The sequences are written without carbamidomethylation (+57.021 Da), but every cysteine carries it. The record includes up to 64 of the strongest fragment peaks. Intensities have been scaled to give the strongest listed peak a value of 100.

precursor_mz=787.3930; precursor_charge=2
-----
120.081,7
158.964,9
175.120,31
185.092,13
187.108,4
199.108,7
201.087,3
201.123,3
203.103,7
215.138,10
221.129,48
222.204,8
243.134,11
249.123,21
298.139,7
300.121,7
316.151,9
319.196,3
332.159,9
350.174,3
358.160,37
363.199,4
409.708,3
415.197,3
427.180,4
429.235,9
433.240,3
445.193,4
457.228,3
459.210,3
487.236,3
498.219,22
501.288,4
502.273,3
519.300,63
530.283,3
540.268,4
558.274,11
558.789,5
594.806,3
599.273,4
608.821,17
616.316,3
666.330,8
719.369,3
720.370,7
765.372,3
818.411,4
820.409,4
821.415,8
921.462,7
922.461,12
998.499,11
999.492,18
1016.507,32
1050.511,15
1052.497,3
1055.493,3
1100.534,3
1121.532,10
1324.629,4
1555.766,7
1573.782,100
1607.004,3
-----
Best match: IEDVTPTPSDSTRR
Probability: 0.99
Molecular formula: C64H108N20O26
Theoretical neutral mass: 1572.7744 Da
Precursor error: -1.9 ppm
Share of listed intensity explained: 67%
From protein: 40S ribosomal protein S14 (BJF96_g1594, A0A2J8EM92)
Location: 129-142
Observed mass: 1572.771 Da
Matched peaks:
mz,ion
175.12,y1
519.30,y4
818.41,y7
409.71,y7²⁺
1016.51,y9
608.82,y11²⁺
666.33,y12²⁺
243.13,b2
358.16,b3
457.23,b4
558.27,b5
1055.49,b10
501.29,y4-H2O
502.27,y4-NH3
616.32,y5-H2O
998.50,y9-H2O
999.49,y9-NH3
1100.53,y10-NH3
540.27,b5-H2O
922.46,b9-H2O
215.14,a2
429.24,a4
530.28,a5
1573.78,precursor
185.09,internal PS
199.11,internal TP
201.12,internal VT
298.14,internal DVT-H2O
300.12,internal PSD
316.15,internal DVT
445.19,internal EDVT
498.22,internal PTPSD

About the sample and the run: Derived from Verticillium dahliae JR2. Conditions of this sample: strain: JR2; material: mycelium; medium: potato dextrose medium; time: 5 days growth; extract: GFP-Trap pull-down eluate. The digesting enzyme was trypsin. The mass spectrometer was Q Exactive HF. Where isotope peaks gave a fragment's charge, it was converted to its singly charged m/z.